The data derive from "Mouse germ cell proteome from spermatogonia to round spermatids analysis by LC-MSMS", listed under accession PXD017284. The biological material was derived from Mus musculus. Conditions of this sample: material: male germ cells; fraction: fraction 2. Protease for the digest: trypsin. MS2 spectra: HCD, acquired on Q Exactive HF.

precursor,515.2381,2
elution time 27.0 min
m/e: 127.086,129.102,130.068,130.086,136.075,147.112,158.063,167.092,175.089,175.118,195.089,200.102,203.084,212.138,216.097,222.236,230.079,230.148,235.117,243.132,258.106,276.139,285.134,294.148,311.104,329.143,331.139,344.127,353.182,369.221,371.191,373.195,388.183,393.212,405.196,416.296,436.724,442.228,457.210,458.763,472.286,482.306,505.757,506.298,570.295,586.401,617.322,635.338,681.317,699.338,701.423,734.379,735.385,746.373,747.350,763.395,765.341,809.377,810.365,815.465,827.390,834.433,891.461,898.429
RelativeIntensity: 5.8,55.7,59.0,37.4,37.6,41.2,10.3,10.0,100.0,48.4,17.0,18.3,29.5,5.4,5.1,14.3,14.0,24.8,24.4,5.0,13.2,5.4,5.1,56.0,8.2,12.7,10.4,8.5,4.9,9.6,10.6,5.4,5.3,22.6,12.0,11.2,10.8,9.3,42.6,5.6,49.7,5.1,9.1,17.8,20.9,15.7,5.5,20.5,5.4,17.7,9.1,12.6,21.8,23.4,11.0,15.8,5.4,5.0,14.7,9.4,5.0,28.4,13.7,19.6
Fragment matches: [(147.112, "y1"), (294.148, "y2"), (457.210, "y3"), (570.295, "y4"), (699.338, "y5"), (827.390, "y6"), (898.429, "y7"), (203.084, "b2"), (331.139, "b3"), (129.102, "y1-H2O"), (130.086, "y1-NH3"), (230.148, "y2-CH4SO"), (276.139, "y2-H2O"), (393.212, "y3-CH4SO"), (506.298, "y4-CH4SO"), (635.338, "y5-CH4SO"), (681.317, "y5-H2O"), (763.395, "y6-CH4SO"), (809.377, "y6-H2O"), (810.365, "y6-NH3"), (405.196, "y6-H2O++"), (834.433, "y7-CH4SO"), (175.089, "a2"), (329.143, "int(AQE)"), (353.182, "int(QEL-H2O)"), (371.191, "int(QEL)"), (442.228, "int(AQEL)"), (136.075, "Imm-Y")]
Ranking:
1. MAQELYM[Oxidation]K: confident, 99%
Molecular formula: C44H72N10O14S2 | Theoretical neutral mass: 1028.4671 Da | Explained intensity: 57% | Backbone bonds with an ion: 7 of 7 | Source protein: Eukaryotic translation initiation factor 3 subunit B (Eif3b, Q8JZQ9) | Position in protein: 752-759 | Measured neutral mass: 1028.462 Da | Order not fixed by the main ion series: none